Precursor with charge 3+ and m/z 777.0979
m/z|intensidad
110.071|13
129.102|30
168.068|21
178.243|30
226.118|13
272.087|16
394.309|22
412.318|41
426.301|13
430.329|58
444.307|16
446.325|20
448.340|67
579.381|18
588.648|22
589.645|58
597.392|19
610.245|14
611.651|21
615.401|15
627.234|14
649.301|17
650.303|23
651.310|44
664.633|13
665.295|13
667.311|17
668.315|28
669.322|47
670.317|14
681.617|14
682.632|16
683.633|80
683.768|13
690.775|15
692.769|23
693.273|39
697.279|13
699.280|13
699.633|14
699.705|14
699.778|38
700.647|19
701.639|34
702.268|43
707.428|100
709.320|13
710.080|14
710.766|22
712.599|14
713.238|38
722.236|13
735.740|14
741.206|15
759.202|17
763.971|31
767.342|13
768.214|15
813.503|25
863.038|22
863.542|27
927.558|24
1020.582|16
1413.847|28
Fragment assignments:
| m/z | ion |
|---|---|
| 707.428 | y14++ |
| 763.971 | y15++ |
| 129.102 | y1-H2O |
| 1413.847 | y14 |
| 863.542 | y17++ 13C |
| 813.503 | y16++ |
| 927.558 | y18++ |
| 863.038 | y17++ |
| 272.087 | b3-H2O |
| 1020.582 | y20++ |
Best candidate: DSSGEEVVIPQKKGKKAAATSAK (90%)
Theoretical neutral mass: 2328.2649 Da
Cleavages seen: 6 of 22
Protein's organism: Homo sapiens
Measured neutral mass: 2328.272 Da
Order taken from the database: D1-S3, G4-E5, P10-K23

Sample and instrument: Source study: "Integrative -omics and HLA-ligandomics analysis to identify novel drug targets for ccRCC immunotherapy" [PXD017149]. The sample was sourced from Homo sapiens. Sample conditions: material: tumor tissue; clinical group: clear cell renal cell carcinoma; extract: HLA class II peptides (Tü39 and L243 immunoprecipitation). Digestion: none; peptides measured without protease treatment. Fragmentation by HCD; spectra measured on LTQ Orbitrap.